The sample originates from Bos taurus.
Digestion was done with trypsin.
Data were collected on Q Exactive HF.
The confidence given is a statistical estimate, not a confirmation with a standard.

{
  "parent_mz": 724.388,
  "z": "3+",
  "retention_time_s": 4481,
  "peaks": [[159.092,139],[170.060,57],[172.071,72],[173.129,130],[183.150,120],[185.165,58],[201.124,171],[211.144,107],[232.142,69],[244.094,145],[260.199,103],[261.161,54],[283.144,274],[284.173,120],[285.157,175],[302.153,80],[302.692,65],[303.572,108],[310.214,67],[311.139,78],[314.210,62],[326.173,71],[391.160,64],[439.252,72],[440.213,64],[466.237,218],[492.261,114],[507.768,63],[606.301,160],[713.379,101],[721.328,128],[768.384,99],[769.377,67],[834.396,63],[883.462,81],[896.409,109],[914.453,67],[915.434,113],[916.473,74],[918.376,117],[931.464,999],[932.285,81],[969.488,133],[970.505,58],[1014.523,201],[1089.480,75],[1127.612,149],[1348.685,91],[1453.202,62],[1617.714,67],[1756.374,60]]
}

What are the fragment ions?
y2 at 232.142, y4 at 492.261, y5 at 606.301, y6 at 721.328, y7 at 834.396, y8 at 931.464, y8²⁺ at 466.237, b3 at 302.153, b9 at 1014.523, b9²⁺ at 507.768, b10 at 1127.612, b17²⁺ at 970.505, y8-NH3 at 914.453, b7-NH3 at 769.377, internal LP-CO at 183.150, internal LP at 211.144, internal PLD at 326.173, internal LPLD at 439.252, internal PLDN at 440.213

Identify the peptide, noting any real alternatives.
MGLINKEEVLLPLDNPYGR [secure]

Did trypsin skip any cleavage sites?
The missed-cleavage count is 1, with no cut after K6.

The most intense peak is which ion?
It is y8 at m/z 931.464: the last 8 residues (PLDNPYGR), charge 1+.

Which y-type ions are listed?
y2, y4, y5, y6, y7 and y8.